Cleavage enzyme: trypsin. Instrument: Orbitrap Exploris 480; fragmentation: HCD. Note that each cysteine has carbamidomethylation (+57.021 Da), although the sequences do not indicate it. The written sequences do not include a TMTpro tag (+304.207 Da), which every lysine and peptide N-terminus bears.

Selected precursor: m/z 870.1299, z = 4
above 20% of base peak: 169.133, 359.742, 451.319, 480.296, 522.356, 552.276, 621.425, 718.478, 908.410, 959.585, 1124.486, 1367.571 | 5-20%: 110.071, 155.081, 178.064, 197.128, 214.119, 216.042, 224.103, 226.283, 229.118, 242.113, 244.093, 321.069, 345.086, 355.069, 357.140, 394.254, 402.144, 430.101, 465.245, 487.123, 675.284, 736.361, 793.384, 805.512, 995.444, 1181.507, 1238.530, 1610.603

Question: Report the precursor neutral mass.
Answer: Take the m/z, subtract 1.00728, multiply what remains by 4, and you get 3476.490 Da.

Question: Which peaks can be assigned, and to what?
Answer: 155.081 int PG, 169.133 int PV-CO, 197.128 int PV, 216.042 imm Y(ph), 224.103 int PSG-H2O, 229.118 int LD, 242.113 int PSG, 244.093 int EGG, 321.069 int CC, 357.140 int PSGD, 359.742 y4^2, 394.254 y5-H2O^2, 402.144 int CPGS, 430.101 int GEY[Phospho], 451.319 y1, 465.245 b1, 480.296 y7^2, 487.123 int GGEY[Phospho], 522.356 y2, 552.276 b2, 621.425 y3, 718.478 y4, 736.361 b4, 793.384 b5, 805.512 y5, 908.410 b6, 959.585 y7, 995.444 b7, 1124.486 b8, 1181.507 b9, 1238.530 b10, 1367.571 b11, 1610.603 b12

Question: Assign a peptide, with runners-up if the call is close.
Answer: CSPSGDSEGGEY[Phospho]CSILDCCPGSPVAK (prob. 0.85) or CSPSGDSEGGEYCS[Phospho]ILDCCPGSPVAK (prob. 0.15)
Localization is not certain.